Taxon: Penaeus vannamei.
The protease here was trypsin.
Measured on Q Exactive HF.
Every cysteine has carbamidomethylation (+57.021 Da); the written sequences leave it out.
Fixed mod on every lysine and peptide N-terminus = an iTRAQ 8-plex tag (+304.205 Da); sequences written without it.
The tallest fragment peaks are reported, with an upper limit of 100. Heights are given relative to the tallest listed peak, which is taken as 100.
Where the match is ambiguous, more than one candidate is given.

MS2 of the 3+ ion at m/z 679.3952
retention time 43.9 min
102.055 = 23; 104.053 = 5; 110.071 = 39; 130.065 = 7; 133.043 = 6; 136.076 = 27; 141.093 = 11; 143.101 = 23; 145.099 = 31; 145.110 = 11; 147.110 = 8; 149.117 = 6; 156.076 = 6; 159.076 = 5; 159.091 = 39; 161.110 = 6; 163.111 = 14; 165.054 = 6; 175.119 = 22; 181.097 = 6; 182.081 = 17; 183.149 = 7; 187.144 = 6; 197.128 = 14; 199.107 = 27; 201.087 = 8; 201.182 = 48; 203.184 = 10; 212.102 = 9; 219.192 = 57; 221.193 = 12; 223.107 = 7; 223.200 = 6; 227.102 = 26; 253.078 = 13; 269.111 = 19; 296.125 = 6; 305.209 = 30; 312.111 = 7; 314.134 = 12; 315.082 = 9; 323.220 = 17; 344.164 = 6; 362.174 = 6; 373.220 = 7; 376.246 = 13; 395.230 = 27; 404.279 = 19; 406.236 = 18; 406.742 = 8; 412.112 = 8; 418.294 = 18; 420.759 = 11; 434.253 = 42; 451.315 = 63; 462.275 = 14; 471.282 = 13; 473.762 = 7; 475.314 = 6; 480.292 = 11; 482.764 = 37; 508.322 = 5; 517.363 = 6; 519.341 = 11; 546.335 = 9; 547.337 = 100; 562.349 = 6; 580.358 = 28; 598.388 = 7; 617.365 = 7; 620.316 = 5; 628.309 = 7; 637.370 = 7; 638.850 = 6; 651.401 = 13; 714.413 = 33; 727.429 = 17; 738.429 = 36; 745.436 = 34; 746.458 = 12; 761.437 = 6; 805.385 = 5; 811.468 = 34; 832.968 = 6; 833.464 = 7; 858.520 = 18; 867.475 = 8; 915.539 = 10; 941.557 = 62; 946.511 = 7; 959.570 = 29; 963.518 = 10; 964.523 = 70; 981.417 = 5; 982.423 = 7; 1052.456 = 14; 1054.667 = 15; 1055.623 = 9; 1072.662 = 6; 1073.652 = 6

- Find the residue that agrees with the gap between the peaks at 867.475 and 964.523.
  Observed difference: 97.048. Matching residue: proline (P). Residue mass: 97.053.

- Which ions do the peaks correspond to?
  451.315 y1 +K, 580.358 y2 +E, 651.401 y3 +A, 738.429 y4 +S, 867.475 y5 +E, 964.523 y6 +P, 482.764 y6^2+, 434.253 b1 +E, 547.337 b2 +L, 745.436 b4 +PT, 858.520 b5 +I, 959.570 b6 +T, 1072.662 b7 +I, 562.349 y2-18, 946.511 y6-18, 473.762 y6-18^2+, 637.370 y9-18^2+, 727.429 b4-18, 941.557 b6-18, 519.341 a2, 296.125 int. PES-18, 314.134 int. PES, 102.055 Imm-E, 305.209 intact tag

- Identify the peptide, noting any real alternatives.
  ELPTITIPESAEK
ID confidence: almost certain, 99%

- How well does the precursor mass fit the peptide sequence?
  We calculate m/z 679.3960, so the error is -1.2 ppm.